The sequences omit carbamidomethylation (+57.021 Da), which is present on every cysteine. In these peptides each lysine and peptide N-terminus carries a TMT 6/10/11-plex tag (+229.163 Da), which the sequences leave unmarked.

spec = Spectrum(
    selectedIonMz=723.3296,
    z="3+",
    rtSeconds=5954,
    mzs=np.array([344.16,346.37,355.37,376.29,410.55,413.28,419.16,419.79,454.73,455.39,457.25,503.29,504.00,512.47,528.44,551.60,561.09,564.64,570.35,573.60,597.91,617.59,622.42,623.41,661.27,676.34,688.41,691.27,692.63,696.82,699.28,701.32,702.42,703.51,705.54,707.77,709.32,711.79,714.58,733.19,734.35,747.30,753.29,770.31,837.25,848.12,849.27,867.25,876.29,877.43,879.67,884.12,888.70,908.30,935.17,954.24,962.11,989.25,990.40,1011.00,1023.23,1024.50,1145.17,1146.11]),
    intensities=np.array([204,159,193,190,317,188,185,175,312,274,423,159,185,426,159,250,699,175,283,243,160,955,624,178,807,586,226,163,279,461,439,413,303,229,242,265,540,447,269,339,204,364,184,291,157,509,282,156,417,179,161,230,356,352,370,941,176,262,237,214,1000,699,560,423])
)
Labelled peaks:
m/z 733.19: y6
m/z 848.12: y7
m/z 935.17: y8
m/z 1145.17: y10
m/z 709.32: b5
m/z 837.25: b6
m/z 908.30: b7
m/z 1023.23: b8
m/z 561.09: b9^2+
m/z 617.59: b10^2+
m/z 661.27: b11^2+
m/z 888.70: b15^2+
m/z 954.24: b16^2+
m/z 1011.00: b17^2+
m/z 504.00: y4-NH3
m/z 691.27: b5-H2O
m/z 734.35: y6 isotope
m/z 849.27: y7 isotope
m/z 1146.11: y10 isotope
Suggested sequence: SFSASQADPLSDPDQMNE
Probability: 99%
Elemental formula: C87[13C]4H139N22[15N]O36S
Calculated mass: 2166.9578 Da
Matched intensity: 41%
Backbone bonds with an ion: 11 of 17
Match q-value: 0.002
Protein: Pro-glucagon (GCG, P01275)
Species: Homo sapiens
Precursor neutral mass: 2166.967 Da
Cleavage: one end was not made by the enzyme
Residues the ladder does not order: S1-S5, P13-Q15

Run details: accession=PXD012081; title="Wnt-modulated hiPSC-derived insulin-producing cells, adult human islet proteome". Species sampled: Homo sapiens. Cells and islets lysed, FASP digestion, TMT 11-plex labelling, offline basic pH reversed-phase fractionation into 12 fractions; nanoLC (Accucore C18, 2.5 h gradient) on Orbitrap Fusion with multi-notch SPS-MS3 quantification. Sample details: run type: fraction series; material: hiPSC-derived pancreatic endocrine cells and adult pancreatic islets (mixed in TMT pool); extract: basic pH reversed-phase peptide fraction. Proteins were subjected to digestion with trypsin. Instrument: Orbitrap Fusion (fragmentation by CID). The fragment scans are low resolution (about ±0.5 m/z).